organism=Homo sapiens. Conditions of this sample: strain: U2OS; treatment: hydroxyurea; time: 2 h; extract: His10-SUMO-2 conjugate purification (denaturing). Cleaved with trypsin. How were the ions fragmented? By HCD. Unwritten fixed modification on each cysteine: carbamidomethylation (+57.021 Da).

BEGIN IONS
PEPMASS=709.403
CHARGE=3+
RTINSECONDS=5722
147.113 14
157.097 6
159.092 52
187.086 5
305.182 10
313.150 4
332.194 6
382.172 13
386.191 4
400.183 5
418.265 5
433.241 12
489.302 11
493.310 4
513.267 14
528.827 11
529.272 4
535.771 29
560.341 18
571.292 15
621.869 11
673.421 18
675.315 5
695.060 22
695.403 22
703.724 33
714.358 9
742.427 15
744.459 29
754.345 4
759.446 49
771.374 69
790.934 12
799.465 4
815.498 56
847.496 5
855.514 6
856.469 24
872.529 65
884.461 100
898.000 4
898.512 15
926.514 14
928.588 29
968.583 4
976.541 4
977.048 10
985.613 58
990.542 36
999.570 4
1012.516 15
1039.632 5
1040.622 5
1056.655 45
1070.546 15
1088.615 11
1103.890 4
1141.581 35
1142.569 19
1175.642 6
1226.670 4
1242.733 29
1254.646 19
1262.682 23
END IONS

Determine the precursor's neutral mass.
The m/z less the proton mass (1.00728), all multiplied by 3, is 2125.187 Da.

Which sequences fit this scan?
[Carbamyl]-LRSEGQGIWALLGRITGQK
Reliability: 99%

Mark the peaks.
[(147.113, "y1"), (157.097, "b1"), (159.092, "Imm-W"), (332.194, "y3"), (386.191, "b7 2+"), (433.241, "y4"), (493.310, "y9 2+"), (528.827, "y10 2+"), (529.272, "b4"), (535.771, "b9 2+"), (571.292, "b10 2+"), (621.869, "y11 2+"), (703.724, "parent-NH3 3+"), (714.358, "b6"), (742.427, "y7-NH3"), (754.345, "b7-NH3"), (759.446, "y7"), (771.374, "b7"), (790.934, "b14 2+"), (799.465, "y15 2+"), (855.514, "y8-NH3"), (856.469, "a8"), (872.529, "y8"), (884.461, "b8"), (898.000, "b16 2+"), (926.514, "b17 2+"), (968.583, "y9-NH3"), (976.541, "y18-H2O 2+"), (977.048, "y18-NH3 2+"), (985.613, "y9"), (990.542, "b18 2+"), (1039.632, "y10-NH3"), (1056.655, "y10"), (1070.546, "b9"), (1141.581, "b10"), (1226.670, "a11"), (1242.733, "y11"), (1254.646, "b11")]

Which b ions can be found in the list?
b1, b4, b6, b7, b8, b9, b10, b11, b14, b16, b17 and b18.

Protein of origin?
PHD finger protein 14 (PHF14, O94880), residues 675 to 693.